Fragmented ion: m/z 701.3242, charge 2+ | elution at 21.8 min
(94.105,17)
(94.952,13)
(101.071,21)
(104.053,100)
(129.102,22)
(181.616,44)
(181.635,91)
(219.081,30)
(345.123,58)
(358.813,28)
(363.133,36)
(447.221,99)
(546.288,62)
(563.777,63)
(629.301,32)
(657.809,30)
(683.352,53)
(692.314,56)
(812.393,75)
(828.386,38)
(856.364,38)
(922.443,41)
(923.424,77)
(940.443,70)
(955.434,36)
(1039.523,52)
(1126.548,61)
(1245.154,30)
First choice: SGMSVQEHVGNEK (high, 99%)
Error: -1.1 ppm | Matched intensity: 81% | Bonds covered: 9 of 12 | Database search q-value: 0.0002 | Measured neutral mass: 1400.634 Da | Residues the ladder does not order: G10-K13
Labelled peaks: Q immonium (101.071) | M immonium (104.053) | y1-H2O (129.102) | int MS (219.081) | b4-H2O (345.123) | b4 (363.133) | y4 (447.221) | y5 (546.288) | y10++ (563.777) | y11++ (629.301) | y12++ (657.809) | y6 (683.352) | prec-H2O++ (692.314) | y7 (812.393) | b8 (856.364) | y8-H2O (922.443) | y8-NH3 (923.424) | y8 (940.443) | b9 (955.434) | y9 (1039.523) | y10 (1126.548)

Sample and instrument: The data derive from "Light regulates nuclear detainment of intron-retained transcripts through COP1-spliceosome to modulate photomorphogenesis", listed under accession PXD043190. The specimen is from Arabidopsis thaliana. Experimental condition: genotype: DCS3 overexpression (HA tag); treatment: immunoprecipitation bait DCS3 (HA tag). Enzyme: trypsin. Mass spectrometer: Orbitrap Fusion. Fragmentation method: HCD.